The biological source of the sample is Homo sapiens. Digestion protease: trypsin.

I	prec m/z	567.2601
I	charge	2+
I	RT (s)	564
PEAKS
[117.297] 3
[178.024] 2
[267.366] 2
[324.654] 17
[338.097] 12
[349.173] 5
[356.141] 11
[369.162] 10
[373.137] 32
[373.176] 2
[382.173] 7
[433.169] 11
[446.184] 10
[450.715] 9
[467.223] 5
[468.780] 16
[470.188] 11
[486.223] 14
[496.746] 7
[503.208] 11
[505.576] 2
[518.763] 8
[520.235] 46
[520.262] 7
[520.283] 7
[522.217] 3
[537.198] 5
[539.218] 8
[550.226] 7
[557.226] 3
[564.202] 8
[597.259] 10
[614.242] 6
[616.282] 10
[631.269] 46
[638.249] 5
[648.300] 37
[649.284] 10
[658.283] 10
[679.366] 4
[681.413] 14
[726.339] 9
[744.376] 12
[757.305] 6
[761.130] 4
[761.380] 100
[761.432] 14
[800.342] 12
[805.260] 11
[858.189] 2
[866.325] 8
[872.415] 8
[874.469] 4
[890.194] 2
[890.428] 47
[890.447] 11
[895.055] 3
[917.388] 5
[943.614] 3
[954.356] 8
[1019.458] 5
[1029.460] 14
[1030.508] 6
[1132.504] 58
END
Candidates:
- NEELQGNDSK (99%)
Formula: C44H72N14O21
Calculated monoisotopic mass: 1132.4996 Da
Matched intensity: 48%
Cleavages seen: 6 of 9
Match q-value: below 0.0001
Protein: Zinc finger MYM-type protein 2 (ZMYM2, Q9UBW7)
Residues: 89-98
Precursor neutral mass: 1132.506 Da
Peak identities: y6^2+ 324.654; y3 349.173; b3 373.137; y4-NH3 446.184; b4 486.223; y5-NH3 503.208; y5 520.235; b5-NH3 597.259; y6-NH3 631.269; y6 648.300; y7 761.380; y8-H2O 872.415; y8 890.428; y9 1019.458